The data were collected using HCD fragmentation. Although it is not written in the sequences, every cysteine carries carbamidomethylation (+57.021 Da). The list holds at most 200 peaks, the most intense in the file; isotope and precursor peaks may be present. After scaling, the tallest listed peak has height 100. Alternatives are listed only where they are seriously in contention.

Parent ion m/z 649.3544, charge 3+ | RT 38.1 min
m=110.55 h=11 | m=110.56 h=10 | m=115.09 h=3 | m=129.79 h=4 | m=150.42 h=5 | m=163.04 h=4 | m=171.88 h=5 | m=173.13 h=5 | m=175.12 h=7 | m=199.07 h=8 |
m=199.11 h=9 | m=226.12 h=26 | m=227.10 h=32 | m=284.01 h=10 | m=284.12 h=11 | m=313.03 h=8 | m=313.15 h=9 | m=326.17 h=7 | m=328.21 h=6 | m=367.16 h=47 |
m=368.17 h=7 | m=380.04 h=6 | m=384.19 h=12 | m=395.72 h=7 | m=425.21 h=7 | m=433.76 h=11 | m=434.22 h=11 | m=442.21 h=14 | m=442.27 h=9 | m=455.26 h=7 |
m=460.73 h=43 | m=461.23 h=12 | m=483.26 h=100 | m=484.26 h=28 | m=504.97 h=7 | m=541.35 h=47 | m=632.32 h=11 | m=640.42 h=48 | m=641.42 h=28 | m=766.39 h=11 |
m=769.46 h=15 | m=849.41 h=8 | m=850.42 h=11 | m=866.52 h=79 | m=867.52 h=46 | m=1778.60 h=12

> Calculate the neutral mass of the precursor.
1945.041 Da, where the mass equals 3 times (m/z − 1.00728).

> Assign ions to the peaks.
y1 175.12; y5 541.35; y6 640.42; y7 769.46; y8 866.52; y8 2+ 433.76; b2 226.12; b3 313.15; b4 384.19; b5 483.26; b8 766.39; b4-NH3 367.16; b9-H2O 849.41; a5 455.26; internal-PE-CO 199.11; internal-PE 227.10; internal-PAD 284.12; internal-PEV 326.17; b4-NH3 M+1 368.17; b5 M+1 484.26; y6 M+1 641.42; y8 M+1 867.52

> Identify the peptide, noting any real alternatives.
{"PQSAVPADTAAAPEVGPVLR": "99%"}

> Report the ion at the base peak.
The peak at m/z 483.26 is b5: the first 5 residues (PQSAV), charge 1+.

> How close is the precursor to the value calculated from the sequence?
+7.4 ppm, based on a calculated m/z of 649.3496.